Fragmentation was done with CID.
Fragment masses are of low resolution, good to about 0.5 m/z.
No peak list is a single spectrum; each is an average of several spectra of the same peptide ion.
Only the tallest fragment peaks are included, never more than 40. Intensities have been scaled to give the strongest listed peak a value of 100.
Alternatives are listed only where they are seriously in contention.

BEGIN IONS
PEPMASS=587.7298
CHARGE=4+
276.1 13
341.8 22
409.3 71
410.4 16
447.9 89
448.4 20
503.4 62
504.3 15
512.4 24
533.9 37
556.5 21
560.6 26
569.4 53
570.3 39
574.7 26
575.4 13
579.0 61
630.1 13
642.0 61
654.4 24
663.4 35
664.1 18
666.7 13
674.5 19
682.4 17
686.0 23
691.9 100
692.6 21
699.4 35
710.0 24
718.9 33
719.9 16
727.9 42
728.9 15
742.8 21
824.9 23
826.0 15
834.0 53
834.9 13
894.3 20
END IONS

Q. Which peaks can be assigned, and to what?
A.
y18+++: 691.9
y7++: 447.9
y3: 409.3
y11++: 642.0
b15++: 834.0
y4: 569.4
b13++: 727.9
b9++: 533.9
y12++: 699.4
b12++: 663.4
b13-H2O++: 718.9
b12-H2O++: 654.4
y8++: 512.4
b15-H2O++: 824.9
y5++: 341.8
y13++: 742.8
y7: 894.3
y5: 682.4
y3 13C: 410.4
y16+++: 630.1
b2: 276.1

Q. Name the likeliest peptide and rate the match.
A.
1) C(cam)DGQKDC(cam)SDGSDEPDLC(cam)PHR [99%]

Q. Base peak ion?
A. The signal at m/z 691.9 is annotated y18+++: the last 18 residues (GQKDCSDGSDEPDLCPHR), charge 3+.

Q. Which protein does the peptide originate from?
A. Low-density lipoprotein receptor-related protein 2 (Lrp2, P98158), residues 3534 to 3553.

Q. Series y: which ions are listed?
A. y3, y4, y5, y7, y8, y11, y12, y13, y16 and y18.